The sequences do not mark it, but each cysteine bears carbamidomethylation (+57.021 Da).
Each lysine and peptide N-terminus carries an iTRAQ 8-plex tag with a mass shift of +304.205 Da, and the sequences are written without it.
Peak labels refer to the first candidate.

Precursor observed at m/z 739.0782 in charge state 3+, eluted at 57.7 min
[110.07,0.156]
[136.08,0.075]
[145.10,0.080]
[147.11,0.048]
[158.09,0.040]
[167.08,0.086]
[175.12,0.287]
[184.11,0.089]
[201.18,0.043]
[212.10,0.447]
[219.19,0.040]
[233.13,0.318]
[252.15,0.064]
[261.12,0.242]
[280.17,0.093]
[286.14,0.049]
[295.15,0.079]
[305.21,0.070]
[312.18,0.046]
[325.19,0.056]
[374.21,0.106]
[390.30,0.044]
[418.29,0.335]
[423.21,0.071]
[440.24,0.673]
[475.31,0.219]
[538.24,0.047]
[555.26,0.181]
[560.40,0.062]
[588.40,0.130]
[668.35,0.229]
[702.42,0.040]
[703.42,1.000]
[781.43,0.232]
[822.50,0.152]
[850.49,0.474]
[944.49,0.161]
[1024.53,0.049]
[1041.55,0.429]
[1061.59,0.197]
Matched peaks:
703.42 b_4+
440.24 y_4+
850.49 b_5+
212.10 internal-PN
1041.55 y_9+
418.29 b_1+
233.13 internal-PY-CO
175.12 y_1+
261.12 internal-PY
781.43 y_7+
668.35 y_6+
475.31 b_2+
1061.59 b_7+
555.26 y_5+
944.49 y_8+
110.07 imm(H)
822.50 a_5+
588.40 b_3+
374.21 internal-LPY
184.11 internal-PN-CO
295.15 y_2-NH3+
136.08 imm(Y)
423.21 y_4-NH3+
560.40 a_3+
325.19 internal-PNL
286.14 internal-GLD
1024.53 y_9-NH3+
538.24 y_5-NH3+
312.18 y_2+
390.30 a_1+
158.09 y_1-NH3+
Top hit: LGLDFPNLPYLIDGAHR
Certainty: confident, 99%
Modified residues: only the fixed ones; Molecular formula: C96[13C]7H159N26[15N]O27; Monoisotopic mass: 2214.2104 Da; Share of listed intensity explained: 92%; Bonds covered: 14 of 16; Protein: Glutathione S-transferase (LOC102185621, A0A452EDN8); Protein positions: 53-69; Species: Capra hircus; Observed mass: 2214.213 Da; Order not shown by the fragments: P6-N7, G14-A15

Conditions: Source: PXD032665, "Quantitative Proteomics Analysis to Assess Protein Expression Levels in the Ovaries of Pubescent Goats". Biological source: Capra hircus. Experimental condition: strain: Anhui white goat; material: ovary; itraq mix: prepubertal and pubertal ovaries. Digest: trypsin. MS/MS acquired on Q Exactive HF.